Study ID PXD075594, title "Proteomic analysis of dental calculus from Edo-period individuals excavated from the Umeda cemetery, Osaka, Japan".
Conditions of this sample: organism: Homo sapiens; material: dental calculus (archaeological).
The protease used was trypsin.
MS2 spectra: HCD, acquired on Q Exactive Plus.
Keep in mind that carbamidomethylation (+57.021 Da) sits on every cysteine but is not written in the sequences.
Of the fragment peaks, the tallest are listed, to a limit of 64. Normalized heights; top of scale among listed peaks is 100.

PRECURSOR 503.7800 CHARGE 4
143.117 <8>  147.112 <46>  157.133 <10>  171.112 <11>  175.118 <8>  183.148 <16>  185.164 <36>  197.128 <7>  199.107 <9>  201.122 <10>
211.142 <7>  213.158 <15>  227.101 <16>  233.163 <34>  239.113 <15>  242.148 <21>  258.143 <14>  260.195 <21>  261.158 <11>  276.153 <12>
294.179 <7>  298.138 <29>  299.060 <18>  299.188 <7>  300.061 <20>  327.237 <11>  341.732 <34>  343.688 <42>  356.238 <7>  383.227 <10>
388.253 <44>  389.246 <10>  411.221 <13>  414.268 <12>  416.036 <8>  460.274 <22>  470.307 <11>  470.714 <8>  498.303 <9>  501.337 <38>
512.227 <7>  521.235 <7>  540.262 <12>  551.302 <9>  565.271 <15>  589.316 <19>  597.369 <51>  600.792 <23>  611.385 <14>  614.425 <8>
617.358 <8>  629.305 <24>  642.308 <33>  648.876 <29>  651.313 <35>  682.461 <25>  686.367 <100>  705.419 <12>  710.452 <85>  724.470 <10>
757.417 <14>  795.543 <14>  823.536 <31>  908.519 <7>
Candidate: FITHMLDRDATPLLGAIK 0.99
Chemical formula: C91H150N24O25S
Intensity explained: 28%
Backbone bonds with an ion: 10 of 17
Measured neutral mass: 2011.091 Da
Explained peaks:
147.112,y1
388.253,y4
501.337,y5
651.313,b11 2+
233.163,a2
642.308,b11-H2O 2+
600.792,b10 2+
260.195,y2
242.148,LGA internal
565.271,b9 2+
757.417,y14 2+
261.158,b2
383.227,ATPL internal
614.425,y6
356.238,y7 2+